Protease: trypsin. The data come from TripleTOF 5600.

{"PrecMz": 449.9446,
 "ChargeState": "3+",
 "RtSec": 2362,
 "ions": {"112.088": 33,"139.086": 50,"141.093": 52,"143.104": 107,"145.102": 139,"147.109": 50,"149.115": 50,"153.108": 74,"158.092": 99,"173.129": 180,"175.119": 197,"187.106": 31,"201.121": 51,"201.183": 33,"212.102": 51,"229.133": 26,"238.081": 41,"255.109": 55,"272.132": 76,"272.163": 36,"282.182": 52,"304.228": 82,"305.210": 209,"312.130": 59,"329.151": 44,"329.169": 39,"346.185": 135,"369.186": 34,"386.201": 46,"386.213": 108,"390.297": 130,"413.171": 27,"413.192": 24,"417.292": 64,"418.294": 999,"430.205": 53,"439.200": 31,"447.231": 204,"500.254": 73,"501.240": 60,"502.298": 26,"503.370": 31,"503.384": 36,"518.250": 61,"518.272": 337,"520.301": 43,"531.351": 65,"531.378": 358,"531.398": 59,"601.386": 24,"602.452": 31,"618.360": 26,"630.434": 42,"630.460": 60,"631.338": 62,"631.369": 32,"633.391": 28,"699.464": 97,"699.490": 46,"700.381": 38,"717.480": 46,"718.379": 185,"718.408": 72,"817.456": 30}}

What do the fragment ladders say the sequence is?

Precursor m/z 449.9446 at 3+ works out to 1346.812 Da neutral mass.

Reading from the C-terminal end, the y series starts at water plus a proton (19.018):
y1 175.119: +156.101 = R
y3 346.185: +171.066 = perhaps G + N (order unknown)
y4 447.231: +101.046 = T
y5 518.272: +71.041 = A
y7 718.379: +200.107 = perhaps L/I + S, or T + V (order unknown)
y8 817.456: +99.077 = V
Beyond the last y ion, up to the whole peptide (MH+): 530.36 = a mass that would fit L/I + L/I, after taking off the terminal +304.21

The b-ion series, read from the N-terminus, with a start of 1.007 (one proton):
b1 418.294: +417.287 = L/I with the terminal +304.21
b2 531.378: +113.084 = L/I
b3 630.460: +99.082 = V
b4 717.480: +87.020 = S

b 717.480 plus y 518.272 differs from the neutral mass plus two protons by 113.07 = L/I

Together the steps give [iTRAQ8plex]-LLVSLAT<171.066>R, with each open stretch written as its mass. L is written for L/I.

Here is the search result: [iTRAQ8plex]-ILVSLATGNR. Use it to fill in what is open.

Gap 171.066 -> GN (171.064)
Calculated mass 1346.819 Da; observed 1346.812 Da.

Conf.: confident, 99%
Peak labels:
- y1, 175.119
- y3, 346.185
- y4, 447.231
- y5, 518.272
- y7, 718.379
- y8, 817.456
- b1, 418.294
- b2, 531.378
- b3, 630.460
- b4, 717.480
- y1-NH3, 158.092
- y2-NH3, 272.132
- y3-NH3, 329.151
- y4-NH3, 430.205
- y5-H2O, 500.254
- y5-NH3, 501.240
- y7-H2O, 700.381
- b4-H2O, 699.464
- a1, 390.297
- a2, 503.384
- a3, 602.452
- int VS, 187.106
- int SLA, 272.163
- immonium R-NH3, 112.088
- tag ion, 305.210